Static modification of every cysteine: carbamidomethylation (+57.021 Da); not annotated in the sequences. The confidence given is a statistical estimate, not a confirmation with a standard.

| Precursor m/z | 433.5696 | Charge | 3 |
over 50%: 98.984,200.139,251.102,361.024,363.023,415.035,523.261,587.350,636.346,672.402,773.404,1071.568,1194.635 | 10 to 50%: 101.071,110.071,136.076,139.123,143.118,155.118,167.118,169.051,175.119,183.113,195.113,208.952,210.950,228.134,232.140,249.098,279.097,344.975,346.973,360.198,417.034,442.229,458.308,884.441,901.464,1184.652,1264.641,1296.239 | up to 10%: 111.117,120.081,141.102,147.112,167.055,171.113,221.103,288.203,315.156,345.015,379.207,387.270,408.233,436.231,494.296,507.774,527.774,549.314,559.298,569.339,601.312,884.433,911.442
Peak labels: 101.071 [Q immonium], 110.071 [H immonium], 136.076 [Y immonium], 175.119 [y1], 200.139 [a2], 228.134 [b2], 232.140 [y2], 360.198 [y3], 379.207 [int IQH], 436.231 [int GIQH], 507.774 [y8++], 523.261 [y4], 527.774 [y9-NH3++], 636.346 [y5], 773.404 [y6], 884.441 [y7-NH3], 901.464 [y7], 1071.568 [y9], 1184.652 [y10]
Match: NLGIQHLYQGR
Estimated confidence: 0.99
Alternatives: -
Modified residues: none
Elemental formula: C57H91N19O16
Monoisotopic mass: 1297.6891 Da
Mass error: -1.7 ppm
Bonds covered: 10 of 10
Precursor neutral mass: 1297.687 Da

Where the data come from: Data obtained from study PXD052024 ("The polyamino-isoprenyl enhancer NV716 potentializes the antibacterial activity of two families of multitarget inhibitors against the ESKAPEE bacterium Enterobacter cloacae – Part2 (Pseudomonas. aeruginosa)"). Species of origin: Pseudomonas aeruginosa BWHPSA046. Recorded for this sample: strain: PAO1; material: total cell lysate; extract: streptavidin enrichment of desthiobiotin-clicked proteins. Proteolytic enzyme: trypsin. Instrument of acquisition: Q Exactive Plus. The peak lists were processed by MaxQuant, which moves fragments of known charge to their 1+ m/z.